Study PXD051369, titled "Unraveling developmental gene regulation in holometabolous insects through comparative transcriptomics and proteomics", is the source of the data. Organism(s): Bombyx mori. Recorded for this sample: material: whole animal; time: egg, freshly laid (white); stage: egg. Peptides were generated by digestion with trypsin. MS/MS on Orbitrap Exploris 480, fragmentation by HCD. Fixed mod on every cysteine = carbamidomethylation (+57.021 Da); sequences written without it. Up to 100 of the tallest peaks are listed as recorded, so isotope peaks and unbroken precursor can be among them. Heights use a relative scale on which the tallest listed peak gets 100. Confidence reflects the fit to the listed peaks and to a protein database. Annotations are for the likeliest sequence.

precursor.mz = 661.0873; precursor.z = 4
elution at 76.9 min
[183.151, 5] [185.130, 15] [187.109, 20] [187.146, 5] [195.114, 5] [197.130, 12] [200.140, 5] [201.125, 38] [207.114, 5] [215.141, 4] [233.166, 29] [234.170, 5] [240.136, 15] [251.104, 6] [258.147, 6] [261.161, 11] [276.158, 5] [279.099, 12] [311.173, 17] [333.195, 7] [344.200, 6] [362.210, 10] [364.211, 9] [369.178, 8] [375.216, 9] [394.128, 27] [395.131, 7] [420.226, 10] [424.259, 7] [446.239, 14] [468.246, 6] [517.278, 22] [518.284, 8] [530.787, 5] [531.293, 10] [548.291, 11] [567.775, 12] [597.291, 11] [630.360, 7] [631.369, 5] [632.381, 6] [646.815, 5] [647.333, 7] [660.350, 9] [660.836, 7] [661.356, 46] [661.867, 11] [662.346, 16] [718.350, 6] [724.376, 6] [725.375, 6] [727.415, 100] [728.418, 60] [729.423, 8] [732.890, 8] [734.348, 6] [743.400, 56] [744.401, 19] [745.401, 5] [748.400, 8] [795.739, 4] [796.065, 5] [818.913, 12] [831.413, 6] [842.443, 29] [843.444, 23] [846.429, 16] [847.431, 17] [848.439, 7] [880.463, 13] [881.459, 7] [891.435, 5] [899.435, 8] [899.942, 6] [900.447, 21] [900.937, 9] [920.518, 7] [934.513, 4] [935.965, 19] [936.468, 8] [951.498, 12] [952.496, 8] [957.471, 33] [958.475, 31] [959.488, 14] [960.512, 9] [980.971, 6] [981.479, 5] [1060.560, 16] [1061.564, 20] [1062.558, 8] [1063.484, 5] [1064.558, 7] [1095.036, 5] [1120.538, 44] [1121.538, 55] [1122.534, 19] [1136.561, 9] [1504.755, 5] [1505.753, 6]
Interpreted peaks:
- y2, 276.158
- y6, 743.400
- y7, 880.463
- y8, 951.498
- y9, 1064.558
- y15^2, 899.435
- y16^2, 980.971
- b2, 187.109
- b3, 258.147
- y6-H2O, 725.375
- b3-H2O, 240.136
- y6 M+1, 744.401
- y6 M+2, 745.401
- y7 M+1, 881.459
- y15^2 M+1, 899.942
- y8 M+1, 952.496
- y16^2 M+1, 981.479
Peptide matches:
1) VSAPVNLYHSHDAWLAHPK[Formyl]DVEK | 85%
PTMs: formylation on K19; Molecular formula: C120H177N33O35; Monoisotopic mass: 2640.3085 Da; Mass error: +4.4 ppm; Matched intensity: 15%; Cleavages seen: 9 of 22; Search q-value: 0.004; Source protein: Egg-specific protein (693022, Q17219); Location: 490-512; Order not fixed by the main ion series: V1-S2, P4-L7, H9-W14, P18-V21, E22-K23